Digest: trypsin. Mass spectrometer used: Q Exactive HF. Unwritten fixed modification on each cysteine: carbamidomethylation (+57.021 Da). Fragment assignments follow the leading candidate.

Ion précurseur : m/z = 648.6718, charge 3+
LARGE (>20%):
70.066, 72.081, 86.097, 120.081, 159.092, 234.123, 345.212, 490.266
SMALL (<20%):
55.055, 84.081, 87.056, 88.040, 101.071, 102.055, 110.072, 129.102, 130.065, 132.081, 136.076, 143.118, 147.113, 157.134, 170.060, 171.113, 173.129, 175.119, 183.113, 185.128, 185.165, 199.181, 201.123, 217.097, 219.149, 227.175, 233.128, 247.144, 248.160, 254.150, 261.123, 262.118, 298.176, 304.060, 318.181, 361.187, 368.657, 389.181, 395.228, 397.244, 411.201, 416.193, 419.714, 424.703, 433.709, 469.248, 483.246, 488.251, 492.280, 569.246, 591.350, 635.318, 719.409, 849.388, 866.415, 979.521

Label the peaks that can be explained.
147.113  y1 +K
248.160  y2 +T
345.212  y3 +P
492.280  y4 +F
591.350  y5 +V
719.409  y6 +Q
979.521  y8 +PY
490.266  y8^2+
569.246  b5
866.415  b8 +PSI
433.709  b8^2+
483.246  b9^2+ +V
129.102  y1-H2O
424.703  b8-H2O^2+
173.129  int. SI-CO
183.113  int. SI-H2O
201.123  int. SI
219.149  int. VF-CO
233.128  int. PY-CO
247.144  int. VF
261.123  int. PY
298.176  int. PSI
389.181  int. PYQ
397.244  int. PSIV
488.251  int. VPYQ
635.318  int. PYQVF
70.066  immonium P
72.081  immonium V
84.081  immonium K-NH3
86.097  immonium L/I
101.071  immonium Q
110.072  immonium H
120.081  immonium F
136.076  immonium Y
159.092  immonium W

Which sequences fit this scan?
WGTSHPSIVPYQVFPTK
Assignment confidence: 0.99

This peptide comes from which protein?
L-carnitine dehydratase/bile acid-inducible protein F (CNAG_03829, J9VNQ8), residues 280 to 296.

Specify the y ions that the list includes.
y1, y2, y3, y4, y5, y6 and y8.

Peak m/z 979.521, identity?
For m/z 979.521, the assignment is y8: the last 8 residues (PYQVFPTK), charge 1+.

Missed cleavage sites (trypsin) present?
Missed cleavages: none.